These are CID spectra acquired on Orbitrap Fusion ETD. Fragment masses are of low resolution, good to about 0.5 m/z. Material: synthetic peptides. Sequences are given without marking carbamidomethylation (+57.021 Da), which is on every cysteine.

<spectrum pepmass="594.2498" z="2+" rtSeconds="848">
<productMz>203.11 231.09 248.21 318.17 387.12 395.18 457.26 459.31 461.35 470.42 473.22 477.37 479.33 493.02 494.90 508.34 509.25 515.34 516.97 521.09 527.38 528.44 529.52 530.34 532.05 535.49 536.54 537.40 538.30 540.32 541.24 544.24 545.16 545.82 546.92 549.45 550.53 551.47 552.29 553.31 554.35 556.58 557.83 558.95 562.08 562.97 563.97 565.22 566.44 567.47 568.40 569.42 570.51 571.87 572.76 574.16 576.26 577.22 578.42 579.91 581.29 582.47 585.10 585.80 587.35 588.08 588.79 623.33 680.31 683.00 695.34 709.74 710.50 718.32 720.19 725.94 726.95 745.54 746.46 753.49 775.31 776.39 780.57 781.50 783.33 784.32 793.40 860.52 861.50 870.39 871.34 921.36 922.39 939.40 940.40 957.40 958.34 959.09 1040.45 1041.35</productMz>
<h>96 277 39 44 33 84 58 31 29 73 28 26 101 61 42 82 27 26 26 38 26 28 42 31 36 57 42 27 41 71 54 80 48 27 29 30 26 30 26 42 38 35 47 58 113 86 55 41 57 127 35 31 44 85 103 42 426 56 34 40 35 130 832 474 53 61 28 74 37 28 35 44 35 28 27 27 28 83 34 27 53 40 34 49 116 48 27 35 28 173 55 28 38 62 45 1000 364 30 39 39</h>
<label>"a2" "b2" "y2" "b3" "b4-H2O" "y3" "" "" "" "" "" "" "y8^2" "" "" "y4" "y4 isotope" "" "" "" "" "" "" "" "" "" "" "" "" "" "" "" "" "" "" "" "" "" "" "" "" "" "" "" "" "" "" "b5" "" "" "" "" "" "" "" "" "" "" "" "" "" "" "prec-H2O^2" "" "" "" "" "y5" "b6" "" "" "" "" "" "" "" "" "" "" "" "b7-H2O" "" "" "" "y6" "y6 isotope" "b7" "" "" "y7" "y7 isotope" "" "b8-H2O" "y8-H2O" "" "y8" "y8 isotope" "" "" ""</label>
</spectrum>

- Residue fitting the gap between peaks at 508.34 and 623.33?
  The residue matching the gap of 114.99 is aspartate (D), residue mass 115.03.

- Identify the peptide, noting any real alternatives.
  TESSCDLM[Oxidation]TK 99%

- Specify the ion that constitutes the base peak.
  At m/z 957.40 the ion is y8, which denotes the last 8 residues (SSCDLMTK), charge 1+.

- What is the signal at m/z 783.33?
  It is y6 at m/z 783.33: the last 6 residues (CDLMTK), charge 1+.